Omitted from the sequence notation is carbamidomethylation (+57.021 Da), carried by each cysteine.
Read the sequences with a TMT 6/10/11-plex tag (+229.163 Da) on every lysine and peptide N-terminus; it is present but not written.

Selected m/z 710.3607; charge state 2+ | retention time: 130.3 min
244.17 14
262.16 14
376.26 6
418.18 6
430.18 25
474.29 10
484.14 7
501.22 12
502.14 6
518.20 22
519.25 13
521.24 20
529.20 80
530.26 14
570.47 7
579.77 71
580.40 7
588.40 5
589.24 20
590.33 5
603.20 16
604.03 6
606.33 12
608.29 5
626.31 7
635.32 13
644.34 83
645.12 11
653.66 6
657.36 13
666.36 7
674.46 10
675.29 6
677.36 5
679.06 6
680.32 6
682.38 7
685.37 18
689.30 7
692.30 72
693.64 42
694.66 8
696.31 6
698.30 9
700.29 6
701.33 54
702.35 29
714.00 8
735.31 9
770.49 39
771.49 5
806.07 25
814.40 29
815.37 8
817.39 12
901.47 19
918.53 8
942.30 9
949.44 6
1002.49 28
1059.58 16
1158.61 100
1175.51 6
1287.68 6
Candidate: VNLEESTGVEN [99%]
PTMs: only the fixed ones | Formula: C56[13C]4H99N14[15N]O24 | Theoretical neutral mass: 1418.7092 Da | Intensity explained: 34% | Backbone bonds with an ion: 7 of 10 | Protein's organism: Rattus norvegicus | Residues whose order the peaks leave open: V1-E4
Ion assignments: y2-18 at 244.17; y2 at 262.16; y4 at 418.18; y5-18 at 501.22; y5 at 519.25; y6-17 at 589.24; y6-17+i at 590.33; y6 at 606.33; a4 at 657.36; b4 at 685.37; p-18^2 at 701.33; y7 at 735.31; b5 at 814.40; b5+i at 815.37; b6 at 901.47; b7 at 1002.49; b8 at 1059.58; b9 at 1158.61; b10 at 1287.68

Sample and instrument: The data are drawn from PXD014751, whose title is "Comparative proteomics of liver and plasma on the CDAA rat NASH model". The sample was obtained from Rattus norvegicus. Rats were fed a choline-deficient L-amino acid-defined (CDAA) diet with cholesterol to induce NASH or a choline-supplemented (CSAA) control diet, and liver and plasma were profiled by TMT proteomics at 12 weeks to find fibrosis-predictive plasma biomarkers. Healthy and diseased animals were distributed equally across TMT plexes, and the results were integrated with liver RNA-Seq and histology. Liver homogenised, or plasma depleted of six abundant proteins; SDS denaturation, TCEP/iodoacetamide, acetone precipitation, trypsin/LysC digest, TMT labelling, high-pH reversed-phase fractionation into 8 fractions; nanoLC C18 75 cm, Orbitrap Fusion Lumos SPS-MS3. Recorded for this sample: strain: Han Wistar (RjHan:WI); time: 12 weeks on diet; diet: CDAA and CSAA animals mixed in one TMT plex. Cleavage enzyme: trypsin. Instrument: Orbitrap Fusion Lumos (fragmentation by CID). MS2 resolution: low (0.5 m/z tolerance).